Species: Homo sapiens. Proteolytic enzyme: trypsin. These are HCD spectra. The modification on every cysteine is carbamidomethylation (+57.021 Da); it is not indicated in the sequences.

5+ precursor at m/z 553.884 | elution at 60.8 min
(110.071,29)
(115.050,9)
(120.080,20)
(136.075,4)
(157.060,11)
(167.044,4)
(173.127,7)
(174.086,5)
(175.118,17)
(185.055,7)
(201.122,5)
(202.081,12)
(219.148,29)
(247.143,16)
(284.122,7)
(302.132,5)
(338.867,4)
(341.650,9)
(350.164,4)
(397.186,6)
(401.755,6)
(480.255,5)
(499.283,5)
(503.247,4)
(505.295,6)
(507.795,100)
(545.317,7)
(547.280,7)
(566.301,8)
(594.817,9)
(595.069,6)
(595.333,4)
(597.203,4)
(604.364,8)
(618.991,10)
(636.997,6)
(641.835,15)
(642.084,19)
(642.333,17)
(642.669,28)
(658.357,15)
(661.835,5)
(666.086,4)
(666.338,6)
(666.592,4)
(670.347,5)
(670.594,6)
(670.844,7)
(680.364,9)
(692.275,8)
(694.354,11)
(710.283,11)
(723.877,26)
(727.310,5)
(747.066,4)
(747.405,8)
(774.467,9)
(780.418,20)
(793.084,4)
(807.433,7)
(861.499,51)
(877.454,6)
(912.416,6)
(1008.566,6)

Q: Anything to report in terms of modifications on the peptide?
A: None.

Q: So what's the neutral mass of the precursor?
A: 2764.384 Da; that is (m/z − 1.00728) times 5.

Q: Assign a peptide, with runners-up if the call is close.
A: SNGMHSLIATGHLMSVDPDRMVIKR - 0.99

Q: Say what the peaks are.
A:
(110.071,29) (Imm-H)
(115.050,9) (none)
(120.080,20) (none)
(136.075,4) (none)
(157.060,11) (none)
(167.044,4) (none)
(173.127,7) (int(SL-CO))
(174.086,5) (a2)
(175.118,17) (y1)
(185.055,7) (b2-NH3)
(201.122,5) (int(SL))
(202.081,12) (b2)
(219.148,29) (none)
(247.143,16) (none)
(284.122,7) (int(SVD-H2O))
(302.132,5) (int(SVD))
(338.867,4) (y8+++)
(341.650,9) (none)
(350.164,4) (none)
(397.186,6) (none)
(401.755,6) (y6++)
(480.255,5) (none)
(499.283,5) (y8-NH3++)
(503.247,4) (none)
(505.295,6) (none)
(507.795,100) (y8++)
(545.317,7) (none)
(547.280,7) (none)
(566.301,8) (y14+++)
(594.817,9) (none)
(595.069,6) (none)
(595.333,4) (none)
(597.203,4) (b6-NH3)
(604.364,8) (none)
(618.991,10) (y16+++)
(636.997,6) (none)
(641.835,15) (none)
(642.084,19) (none)
(642.333,17) (none)
(642.669,28) (y17+++)
(658.357,15) (y11++)
(661.835,5) (none)
(666.086,4) (none)
(666.338,6) (none)
(666.592,4) (none)
(670.347,5) (none)
(670.594,6) (none)
(670.844,7) (none)
(680.364,9) (y18+++)
(692.275,8) (none)
(694.354,11) (none)
(710.283,11) (b7-NH3)
(723.877,26) (y12++)
(727.310,5) (b7)
(747.066,4) (y20+++)
(747.405,8) (y20+++ iso1)
(774.467,9) (none)
(780.418,20) (y13++)
(793.084,4) (none)
(807.433,7) (none)
(861.499,51) (none)
(877.454,6) (y15++)
(912.416,6) (none)
(1008.566,6) (none)